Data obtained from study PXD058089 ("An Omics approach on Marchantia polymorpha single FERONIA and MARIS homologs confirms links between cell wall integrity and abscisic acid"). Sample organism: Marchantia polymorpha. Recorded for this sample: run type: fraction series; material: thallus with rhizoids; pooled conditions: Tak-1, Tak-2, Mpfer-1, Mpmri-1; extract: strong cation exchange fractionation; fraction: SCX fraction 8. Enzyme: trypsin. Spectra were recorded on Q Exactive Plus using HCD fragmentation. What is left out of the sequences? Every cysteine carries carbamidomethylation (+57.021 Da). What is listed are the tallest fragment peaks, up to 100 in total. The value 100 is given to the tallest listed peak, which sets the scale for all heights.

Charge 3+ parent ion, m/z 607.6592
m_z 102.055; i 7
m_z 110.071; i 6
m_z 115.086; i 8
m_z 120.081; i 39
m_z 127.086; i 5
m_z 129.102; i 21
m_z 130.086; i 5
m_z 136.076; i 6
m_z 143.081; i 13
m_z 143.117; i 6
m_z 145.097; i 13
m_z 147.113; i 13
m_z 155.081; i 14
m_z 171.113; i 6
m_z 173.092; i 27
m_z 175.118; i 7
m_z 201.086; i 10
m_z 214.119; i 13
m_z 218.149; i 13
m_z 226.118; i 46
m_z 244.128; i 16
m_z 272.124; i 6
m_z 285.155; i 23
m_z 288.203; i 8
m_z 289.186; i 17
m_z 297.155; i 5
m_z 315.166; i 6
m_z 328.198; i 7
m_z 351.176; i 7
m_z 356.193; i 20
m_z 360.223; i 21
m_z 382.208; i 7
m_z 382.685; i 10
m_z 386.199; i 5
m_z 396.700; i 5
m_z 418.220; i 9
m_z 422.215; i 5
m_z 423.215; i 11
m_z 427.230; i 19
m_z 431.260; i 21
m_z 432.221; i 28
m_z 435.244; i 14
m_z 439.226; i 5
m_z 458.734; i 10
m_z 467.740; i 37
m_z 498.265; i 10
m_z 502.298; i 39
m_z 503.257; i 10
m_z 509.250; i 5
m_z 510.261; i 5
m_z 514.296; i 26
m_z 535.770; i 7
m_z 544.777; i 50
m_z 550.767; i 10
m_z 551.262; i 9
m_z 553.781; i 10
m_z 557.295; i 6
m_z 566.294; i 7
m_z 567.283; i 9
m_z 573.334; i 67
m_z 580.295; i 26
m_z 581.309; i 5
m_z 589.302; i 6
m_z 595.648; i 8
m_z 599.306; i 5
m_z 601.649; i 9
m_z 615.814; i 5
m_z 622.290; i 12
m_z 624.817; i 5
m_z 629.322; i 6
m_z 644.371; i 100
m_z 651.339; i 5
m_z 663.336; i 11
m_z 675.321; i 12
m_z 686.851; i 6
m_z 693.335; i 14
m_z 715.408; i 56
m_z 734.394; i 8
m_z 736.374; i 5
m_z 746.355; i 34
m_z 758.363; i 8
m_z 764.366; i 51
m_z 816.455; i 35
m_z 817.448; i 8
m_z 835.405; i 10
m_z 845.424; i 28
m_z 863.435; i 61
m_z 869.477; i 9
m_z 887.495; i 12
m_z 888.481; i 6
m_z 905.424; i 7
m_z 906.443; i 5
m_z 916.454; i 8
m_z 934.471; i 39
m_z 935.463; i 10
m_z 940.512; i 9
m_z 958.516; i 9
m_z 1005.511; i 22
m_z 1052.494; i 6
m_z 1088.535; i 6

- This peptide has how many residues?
  It contains 22 residues.

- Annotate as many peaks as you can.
    147.113 y1+ +K
  218.149 y2+ +A
  289.186 y3+ +A
  145.097 y3++
  360.223 y4+ +A
  431.260 y5+ +A
  502.298 y6+ +A
  573.334 y7+ +A
  644.371 y8+ +A
  715.408 y9+ +A
  816.455 y10+ +T
  887.495 y11+ +A
  201.086 b2+ +EA
  272.124 b3+ +A
  622.290 b7+
  693.335 b8+ +A
  764.366 b9+ +A
  382.685 b9++
  863.435 b10+ +V
  432.221 b10++
  934.471 b11+ +A
  467.740 b11++
  1005.511 b12+ +A
  503.257 b12++
  553.781 b13++ +T
  589.302 b14++ +A
  624.817 b15++ +A
  129.102 y1-H2O+
  130.086 y1-NH3+
  869.477 y11-H2O+
  435.244 y11-H2O++
  940.512 y12-H2O+
  675.321 b8-H2O+
  746.355 b9-H2O+
  845.424 b10-H2O+
  423.215 b10-H2O++
  916.454 b11-H2O+
  458.734 b11-H2O++
  544.777 b13-H2O++
  580.295 b14-H2O++
  615.814 b15-H2O++
  686.851 b17-H2O++
  102.055 a1+
  173.092 a2+
  244.128 a3+
  736.374 a9+
  601.649 p-H2O+++
  115.086 internal AA-CO
  143.081 internal AA
  143.117 internal AV-CO
  171.113 internal AV
  214.119 internal AAA
  285.155 internal AAAA
  315.166 internal AATA
  351.176 internal AAAH
  110.071 Imm-H

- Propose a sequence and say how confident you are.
  EAAAAHAAAVAATAAAAAAAAK (99%)

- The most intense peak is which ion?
  At m/z 644.371 the ion is y8+, which denotes the last 8 residues (AAAAAAAK), charge 1+.

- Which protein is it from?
  Uncharacterized protein (AXG93_4324s1290, A0A176W1P3), residues 555 to 576.